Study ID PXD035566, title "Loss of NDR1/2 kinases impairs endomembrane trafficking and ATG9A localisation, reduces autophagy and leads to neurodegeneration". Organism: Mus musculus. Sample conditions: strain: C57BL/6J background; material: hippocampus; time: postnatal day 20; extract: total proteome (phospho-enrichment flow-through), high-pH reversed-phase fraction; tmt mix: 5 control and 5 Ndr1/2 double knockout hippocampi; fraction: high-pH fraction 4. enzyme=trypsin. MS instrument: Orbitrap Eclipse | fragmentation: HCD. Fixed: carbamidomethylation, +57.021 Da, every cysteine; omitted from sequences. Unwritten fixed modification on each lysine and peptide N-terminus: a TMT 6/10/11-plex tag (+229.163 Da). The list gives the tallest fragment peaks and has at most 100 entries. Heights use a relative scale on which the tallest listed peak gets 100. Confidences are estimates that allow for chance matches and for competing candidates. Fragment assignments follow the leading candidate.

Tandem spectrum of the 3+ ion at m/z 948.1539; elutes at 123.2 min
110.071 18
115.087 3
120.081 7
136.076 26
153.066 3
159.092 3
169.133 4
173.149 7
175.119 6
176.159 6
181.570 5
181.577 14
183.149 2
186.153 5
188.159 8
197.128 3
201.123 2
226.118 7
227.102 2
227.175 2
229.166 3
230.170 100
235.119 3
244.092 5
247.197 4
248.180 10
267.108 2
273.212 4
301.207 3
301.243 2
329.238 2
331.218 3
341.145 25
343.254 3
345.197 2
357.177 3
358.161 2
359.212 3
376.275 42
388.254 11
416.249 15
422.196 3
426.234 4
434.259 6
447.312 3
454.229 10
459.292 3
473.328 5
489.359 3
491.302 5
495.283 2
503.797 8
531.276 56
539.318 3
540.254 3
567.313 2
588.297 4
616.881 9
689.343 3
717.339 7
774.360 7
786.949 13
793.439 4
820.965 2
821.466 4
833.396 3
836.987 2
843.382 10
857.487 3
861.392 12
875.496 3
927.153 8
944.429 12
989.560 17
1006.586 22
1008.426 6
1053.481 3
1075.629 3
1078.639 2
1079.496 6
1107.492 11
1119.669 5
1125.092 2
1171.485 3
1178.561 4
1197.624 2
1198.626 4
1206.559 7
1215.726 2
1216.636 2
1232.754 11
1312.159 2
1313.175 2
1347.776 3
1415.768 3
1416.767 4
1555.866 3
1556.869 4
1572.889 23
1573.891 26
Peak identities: y1 at 376.275, y2 at 491.302, y6 at 1006.586, y6²⁺ at 503.797, y7 at 1119.669, y8 at 1232.754, y8²⁺ at 616.881, y9 at 1347.776, y11 at 1572.889, y11²⁺ at 786.949, b1 at 416.249, b2 at 531.276, b3 at 588.297, b4 at 717.339, b5 at 774.360, b6 at 861.392, b7 at 1008.426, b8 at 1171.485, y4-NH3 at 793.439, y6-NH3 at 989.560, y6-NH3²⁺ at 495.283, y8-NH3 at 1215.726, y11-NH3 at 1555.866, b6-H2O at 843.382, b7-CH4SO at 944.429, b8-CH4SO at 1107.492, b9-CH4SO at 1206.559, a1 at 388.254, a4 at 689.343, a6 at 833.396, VP-CO internal at 169.133, VP internal at 197.128, PQ internal at 226.118, LL internal at 227.175, QD internal at 244.092, PQD internal at 341.145, QDL internal at 357.177, PQDL internal at 454.229, PQDLL internal at 567.313, Imm-Y at 136.076, Imm-W at 159.092, intact tag at 230.170, y11-NH3 iso1 at 1556.869, y11 iso1 at 1573.891
Top candidate: WN[+0.9840]GEGSM[+15.9949]YVPQDLLPVYRDK
Estimated confidence: 0.99
Chemical formula: C123[13C]8H198N28[15N]2O38S
Error: -0.5 ppm
Cleavages seen: 15 of 19
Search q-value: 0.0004
Organism: Mus musculus
Observed mass: 2841.440 Da
Stretches of unproven order: P10-Q11, P15-R18